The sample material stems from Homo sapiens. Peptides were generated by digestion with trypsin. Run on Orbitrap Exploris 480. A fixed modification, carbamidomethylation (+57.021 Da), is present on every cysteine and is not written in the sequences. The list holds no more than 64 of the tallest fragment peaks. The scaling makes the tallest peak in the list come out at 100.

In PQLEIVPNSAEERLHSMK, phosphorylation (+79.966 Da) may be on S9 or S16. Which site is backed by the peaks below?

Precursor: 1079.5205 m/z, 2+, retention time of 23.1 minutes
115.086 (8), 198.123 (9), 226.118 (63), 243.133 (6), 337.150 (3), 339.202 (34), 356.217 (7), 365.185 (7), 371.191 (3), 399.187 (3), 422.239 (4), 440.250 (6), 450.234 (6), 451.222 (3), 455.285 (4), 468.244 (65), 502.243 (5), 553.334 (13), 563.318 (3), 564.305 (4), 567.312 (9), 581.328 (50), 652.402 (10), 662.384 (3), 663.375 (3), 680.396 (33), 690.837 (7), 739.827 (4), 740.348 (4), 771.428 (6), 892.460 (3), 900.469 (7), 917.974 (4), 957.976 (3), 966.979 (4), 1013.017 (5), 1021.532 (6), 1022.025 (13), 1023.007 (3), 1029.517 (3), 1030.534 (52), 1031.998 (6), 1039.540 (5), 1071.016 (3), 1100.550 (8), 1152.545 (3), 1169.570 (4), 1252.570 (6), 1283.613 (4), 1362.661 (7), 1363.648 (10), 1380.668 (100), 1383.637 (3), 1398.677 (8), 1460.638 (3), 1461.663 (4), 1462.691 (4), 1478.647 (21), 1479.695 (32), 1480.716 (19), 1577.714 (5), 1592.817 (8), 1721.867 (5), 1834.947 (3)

Looking at y_3 at 365.185, y_7 at 900.469 and y_9 at 1100.550, the match is with S9, not with S16. Result: site S9, PQLEIVPNS(ph)AEERLHSMK.

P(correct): 99%
Assigned peaks: y_3 at 365.185; y_4 at 502.243; y_6 at 771.428; y_7 at 900.469; y_8 at 1029.517; y_9 at 1100.550; y_12 at 1478.647; y_12^2 at 739.827; y_13 at 1577.714; b_2 at 226.118; b_3 at 339.202; b_4 at 468.244; b_5 at 581.328; b_6 at 680.396; y_10-H3PO4 at 1169.570; y_11-H3PO4 at 1283.613; y_12-H3PO4 at 1380.668; y_12-H2O at 1460.638; y_12-H3PO4^2 at 690.837; y_14-H3PO4 at 1592.817; y_15-H3PO4 at 1721.867; y_16-H3PO4 at 1834.947; y_16-H3PO4^2 at 917.974; b_4-H2O at 450.234; b_4-NH3 at 451.222; b_5-H2O at 563.318; b_5-NH3 at 564.305; b_6-H2O at 662.384; b_6-NH3 at 663.375; a_2 at 198.123; a_4 at 440.250; a_5 at 553.334; a_6 at 652.402; p-H3PO4^2 at 1030.534; p-NH3^2 at 1071.016; internal LE at 243.133; internal LEI at 356.217; internal QLE at 371.191; internal LEIV at 455.285